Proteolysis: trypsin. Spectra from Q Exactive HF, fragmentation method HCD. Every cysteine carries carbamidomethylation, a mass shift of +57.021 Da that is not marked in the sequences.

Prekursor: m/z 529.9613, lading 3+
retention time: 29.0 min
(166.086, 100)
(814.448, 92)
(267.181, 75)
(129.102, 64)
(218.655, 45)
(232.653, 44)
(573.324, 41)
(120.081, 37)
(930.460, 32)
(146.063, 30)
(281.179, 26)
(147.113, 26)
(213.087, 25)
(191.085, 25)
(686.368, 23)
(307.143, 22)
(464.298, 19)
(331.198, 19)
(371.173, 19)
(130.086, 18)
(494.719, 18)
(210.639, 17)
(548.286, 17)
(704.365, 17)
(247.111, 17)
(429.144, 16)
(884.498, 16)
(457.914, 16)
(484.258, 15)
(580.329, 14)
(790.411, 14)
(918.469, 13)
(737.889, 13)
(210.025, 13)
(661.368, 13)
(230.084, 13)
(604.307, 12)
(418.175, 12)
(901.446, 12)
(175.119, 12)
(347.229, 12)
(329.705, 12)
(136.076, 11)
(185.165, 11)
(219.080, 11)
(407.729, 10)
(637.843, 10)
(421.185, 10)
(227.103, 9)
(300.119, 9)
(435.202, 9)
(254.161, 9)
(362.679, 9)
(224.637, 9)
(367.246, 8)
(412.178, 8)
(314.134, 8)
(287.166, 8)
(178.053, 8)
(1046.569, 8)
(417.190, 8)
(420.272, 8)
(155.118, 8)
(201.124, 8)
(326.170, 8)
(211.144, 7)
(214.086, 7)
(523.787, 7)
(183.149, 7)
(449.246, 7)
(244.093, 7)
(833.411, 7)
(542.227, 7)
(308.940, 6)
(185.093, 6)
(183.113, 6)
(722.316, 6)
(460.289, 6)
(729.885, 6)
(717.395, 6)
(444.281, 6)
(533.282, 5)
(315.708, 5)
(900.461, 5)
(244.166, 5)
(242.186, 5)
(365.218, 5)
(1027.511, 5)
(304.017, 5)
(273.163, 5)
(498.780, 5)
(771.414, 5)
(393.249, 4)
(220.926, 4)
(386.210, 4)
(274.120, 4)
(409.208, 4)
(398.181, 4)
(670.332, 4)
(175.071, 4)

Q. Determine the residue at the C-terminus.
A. Lysine, K.

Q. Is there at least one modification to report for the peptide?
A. Negative.

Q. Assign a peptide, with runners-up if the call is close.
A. LPRPPPPEMPESLK [highly likely, 90%]

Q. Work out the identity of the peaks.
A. 129.10 = y1-18, 232.65 = b4^2, 573.32 = y5, 930.46 = y8, 281.18 = b5^2, 147.11 = y1, 464.30 = b4, 130.09 = y1-17, 548.29 = b10-17^2, 704.37 = y6, 884.50 = b8, 737.89 = y13^2, 175.12 = b3-18^2, 347.23 = y3, 329.71 = b6^2, 367.25 = b3, 314.13 = internal PES, 287.17 = y5^2, 211.14 = b2, 183.15 = a2, 833.41 = y7, 242.19 = y2-18, 1027.51 = y9
Further peaks fit a co-eluting peptide: MSPDIKQELLQCK (3+, m/z 530.61): 219.08 = b2, 307.14 = y2, 435.20 = y3, 661.37 = y5, 790.41 = y6, 918.47 = y7, 1046.57 = y8